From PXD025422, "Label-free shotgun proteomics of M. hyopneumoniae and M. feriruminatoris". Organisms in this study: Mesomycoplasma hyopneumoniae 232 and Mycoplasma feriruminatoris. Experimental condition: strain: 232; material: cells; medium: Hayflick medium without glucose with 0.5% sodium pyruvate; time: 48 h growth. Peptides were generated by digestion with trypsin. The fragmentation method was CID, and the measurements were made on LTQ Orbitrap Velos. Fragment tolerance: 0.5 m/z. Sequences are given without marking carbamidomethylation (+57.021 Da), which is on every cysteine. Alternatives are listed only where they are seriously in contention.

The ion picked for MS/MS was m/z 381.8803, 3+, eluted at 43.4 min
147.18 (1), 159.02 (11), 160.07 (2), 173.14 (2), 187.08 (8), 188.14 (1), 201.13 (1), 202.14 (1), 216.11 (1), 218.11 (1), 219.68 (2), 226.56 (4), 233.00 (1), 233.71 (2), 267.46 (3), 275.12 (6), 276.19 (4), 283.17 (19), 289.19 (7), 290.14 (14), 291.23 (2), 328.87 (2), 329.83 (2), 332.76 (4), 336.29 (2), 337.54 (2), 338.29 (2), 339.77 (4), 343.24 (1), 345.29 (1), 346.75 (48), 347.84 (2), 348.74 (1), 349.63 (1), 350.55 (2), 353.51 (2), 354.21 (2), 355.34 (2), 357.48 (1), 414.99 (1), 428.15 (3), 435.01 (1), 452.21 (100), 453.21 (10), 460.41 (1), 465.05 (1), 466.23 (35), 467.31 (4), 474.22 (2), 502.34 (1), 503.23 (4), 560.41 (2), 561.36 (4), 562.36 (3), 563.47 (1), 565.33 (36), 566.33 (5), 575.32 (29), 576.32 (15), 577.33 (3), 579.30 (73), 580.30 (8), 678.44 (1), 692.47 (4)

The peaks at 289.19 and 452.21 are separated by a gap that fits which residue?
Spacing 163.02 -> tyrosine (Y), residue mass 163.06.

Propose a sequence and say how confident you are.
  HISQILYNR: very strong, 99%

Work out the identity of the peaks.
283.17 → y4++
289.19 → y2
290.14 → b5++
339.77 → y5++
346.75 → b6++
428.15 → b7++
452.21 → y3
453.21 → y3 iso1
466.23 → b4
467.31 → b4 iso1
561.36 → b5-H2O
565.33 → y4
566.33 → y4 iso1
579.30 → b5
580.30 → b5 iso1
692.47 → b6

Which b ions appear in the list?
b4, b5, b6 and b7.